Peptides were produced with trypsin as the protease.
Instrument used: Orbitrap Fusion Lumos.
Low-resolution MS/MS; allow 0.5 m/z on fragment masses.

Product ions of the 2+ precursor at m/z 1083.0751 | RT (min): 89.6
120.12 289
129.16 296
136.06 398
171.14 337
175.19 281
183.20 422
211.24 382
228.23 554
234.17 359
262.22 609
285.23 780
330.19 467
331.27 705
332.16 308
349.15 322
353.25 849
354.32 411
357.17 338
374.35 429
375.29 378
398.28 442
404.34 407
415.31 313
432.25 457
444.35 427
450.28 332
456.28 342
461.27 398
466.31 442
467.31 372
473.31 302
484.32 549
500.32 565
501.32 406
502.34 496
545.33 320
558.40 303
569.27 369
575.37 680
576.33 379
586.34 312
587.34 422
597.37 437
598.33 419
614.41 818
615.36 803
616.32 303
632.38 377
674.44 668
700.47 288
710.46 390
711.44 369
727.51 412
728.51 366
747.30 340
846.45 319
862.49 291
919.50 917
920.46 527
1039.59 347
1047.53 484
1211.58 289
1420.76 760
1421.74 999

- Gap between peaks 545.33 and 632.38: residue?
  They sit 87.05 apart, and that matches serine (S) (residue mass 87.03).

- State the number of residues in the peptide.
  Peptide length = 20 residues.

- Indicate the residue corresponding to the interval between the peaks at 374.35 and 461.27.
  Taking the difference yields 86.92, in agreement with serine (S), residue mass 87.03.

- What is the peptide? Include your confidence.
  * IGLNFSLPLYQGGMVNSQVK [near certain]

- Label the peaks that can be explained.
  120.12 is imm F, 129.16 is y1-H2O, 136.06 is imm Y, 171.14 is b2, 228.23 is y2-H2O, 374.35 is y3, 398.28 is b4, 461.27 is y4, 545.33 is b5, 575.37 is y5, 614.41 is b6-H2O, 632.38 is b6, 674.44 is y6, 862.49 is y8, 919.50 is y9, 920.46 is y9 isotope, 1047.53 is y10, 1420.76 is y13

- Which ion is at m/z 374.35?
  m/z 374.35 = y3; the last 3 residues (QVK), charge 1+.

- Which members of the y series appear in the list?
  y3, y4, y5, y6, y8, y9, y10 and y13.

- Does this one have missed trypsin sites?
  No missed cleavages.

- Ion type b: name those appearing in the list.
  b2, b4, b5 and b6.